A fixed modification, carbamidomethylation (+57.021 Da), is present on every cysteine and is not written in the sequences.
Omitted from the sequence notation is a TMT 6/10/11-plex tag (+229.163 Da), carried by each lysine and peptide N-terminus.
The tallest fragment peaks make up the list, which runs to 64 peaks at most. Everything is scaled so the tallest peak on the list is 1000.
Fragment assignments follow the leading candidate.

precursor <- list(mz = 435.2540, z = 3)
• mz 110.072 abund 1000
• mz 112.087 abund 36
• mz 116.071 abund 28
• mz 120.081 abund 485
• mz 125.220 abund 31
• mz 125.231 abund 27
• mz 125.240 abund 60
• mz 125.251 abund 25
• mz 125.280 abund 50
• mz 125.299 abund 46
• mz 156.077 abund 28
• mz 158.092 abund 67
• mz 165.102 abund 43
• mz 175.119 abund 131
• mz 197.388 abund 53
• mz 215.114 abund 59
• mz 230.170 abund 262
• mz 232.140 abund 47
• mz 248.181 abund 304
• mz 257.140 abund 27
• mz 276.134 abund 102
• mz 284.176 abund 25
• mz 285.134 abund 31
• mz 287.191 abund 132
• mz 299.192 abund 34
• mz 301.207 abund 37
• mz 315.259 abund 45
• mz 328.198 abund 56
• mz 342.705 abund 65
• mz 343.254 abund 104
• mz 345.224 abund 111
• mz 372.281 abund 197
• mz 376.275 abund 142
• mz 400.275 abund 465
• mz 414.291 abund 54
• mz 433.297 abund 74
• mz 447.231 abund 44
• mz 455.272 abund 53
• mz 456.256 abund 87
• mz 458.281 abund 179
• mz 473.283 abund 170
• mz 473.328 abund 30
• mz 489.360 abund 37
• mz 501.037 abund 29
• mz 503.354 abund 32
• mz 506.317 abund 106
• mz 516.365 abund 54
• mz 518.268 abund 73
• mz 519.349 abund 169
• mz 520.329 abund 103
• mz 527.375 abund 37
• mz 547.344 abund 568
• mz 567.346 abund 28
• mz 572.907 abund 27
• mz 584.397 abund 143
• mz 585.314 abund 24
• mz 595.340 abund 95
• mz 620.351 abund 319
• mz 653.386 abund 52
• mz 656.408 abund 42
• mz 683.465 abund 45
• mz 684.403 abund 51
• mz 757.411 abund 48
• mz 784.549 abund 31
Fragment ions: 110.07 (Imm-H), 112.09 (Imm-R-NH3), 120.08 (Imm-F), 158.09 (y1-NH3), 175.12 (y1), 215.11 (y2-NH3), 230.17 (cleaved tag), 232.14 (y2), 257.14 (int FH-CO), 276.13 (int FQ), 285.13 (int FH), 287.19 (b1), 328.20 (y3-NH3), 342.71 (b4(2+)), 345.22 (y3), 372.28 (a2), 400.28 (b2), 455.27 (y4-H2O), 456.26 (y4-NH3), 473.28 (y4), 519.35 (a3), 547.34 (b3), 620.35 (y5), 656.41 (a4), 684.40 (b4), 757.41 (y6)
Peptide: GIFHFQLGR [99%]
Modified residues: only the fixed ones | Formula: C59[13C]4H95N16[15N]O13 | Calculated mass: 1302.7400 Da | Intensity explained: 67% | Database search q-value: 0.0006 | Protein: RNA polymerase II subunit A C-terminal domain phosphatase (CTDP1, A0A8C5ADZ3) | Residues: 204-212 | Precursor neutral mass: 1302.740 Da

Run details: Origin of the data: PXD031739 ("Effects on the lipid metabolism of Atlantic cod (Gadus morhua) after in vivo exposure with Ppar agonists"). In terms of species, the sample is from Gadus morhua. Juvenile male Atlantic cod were injected with the Ppar agonists WY-14,643 or GW501516 at low and high dose, or with solvent control. Liver proteomics with TMT 10-plex labelling was used to study effects on lipid metabolism. Conditions of this sample: material: liver. Proteins were digested with trypsin. How were the spectra acquired? On Q Exactive, using HCD.